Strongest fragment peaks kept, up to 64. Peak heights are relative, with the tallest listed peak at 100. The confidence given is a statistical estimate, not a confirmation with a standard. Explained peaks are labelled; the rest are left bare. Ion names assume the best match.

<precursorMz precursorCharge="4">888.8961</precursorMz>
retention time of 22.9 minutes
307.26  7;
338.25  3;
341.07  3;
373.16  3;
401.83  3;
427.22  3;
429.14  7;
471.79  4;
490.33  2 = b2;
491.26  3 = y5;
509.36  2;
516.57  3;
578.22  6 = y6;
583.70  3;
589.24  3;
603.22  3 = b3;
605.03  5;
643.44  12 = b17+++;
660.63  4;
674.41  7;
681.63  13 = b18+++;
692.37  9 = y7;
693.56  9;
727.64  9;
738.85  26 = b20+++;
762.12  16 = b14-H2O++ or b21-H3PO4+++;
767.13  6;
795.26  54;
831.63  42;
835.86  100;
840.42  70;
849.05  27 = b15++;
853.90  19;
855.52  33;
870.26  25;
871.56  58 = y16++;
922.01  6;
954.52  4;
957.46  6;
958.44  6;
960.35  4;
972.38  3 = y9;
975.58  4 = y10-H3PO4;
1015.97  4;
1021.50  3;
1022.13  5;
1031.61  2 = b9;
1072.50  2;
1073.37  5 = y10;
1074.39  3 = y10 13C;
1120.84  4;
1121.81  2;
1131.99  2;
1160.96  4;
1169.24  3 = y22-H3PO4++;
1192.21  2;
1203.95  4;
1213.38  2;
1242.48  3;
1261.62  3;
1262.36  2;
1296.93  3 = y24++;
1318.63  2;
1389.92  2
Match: [+229.1629]-M[+15.9949]LLAAGSAASGNNHRDDDTAS[+79.9663]VTS[+79.9663]LNSSATGR - tentative, 55%; or [+229.1629]-M[+15.9949]LLAAGSAASGNNHRDDDT[+79.9663]ASVTS[+79.9663]LNSSATGR - speculative, 20%; or [+229.1629]-M[+15.9949]LLAAGSAAS[+79.9663]GNNHRDDDTASVTS[+79.9663]LNSSATGR - speculative, 10%
Positional isomers that this scan does not fully resolve.
Protein: Transcription initiation factor TFIID subunit 1 (TAF1, P21675)
Residues: 1153-1184
Neutral mass: 3551.555 Da

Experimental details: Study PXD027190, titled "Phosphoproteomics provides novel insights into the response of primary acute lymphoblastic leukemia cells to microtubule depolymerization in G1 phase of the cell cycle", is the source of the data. The sample under study is from Homo sapiens. Recorded for this sample: strain: ALL-5 primary acute lymphoblastic leukemia cells; material: cells (G1 phase, elutriated); health: acute lymphoblastic leukemia; medium: Iscove's Modified Dulbecco's Medium with supplements; extract: phosphopeptide enriched (TiO2 and Fe-NTA). Digestion was done with trypsin. Mass spectrometer: Orbitrap Fusion Lumos. Fragment m/z values are accurate only to about 0.5.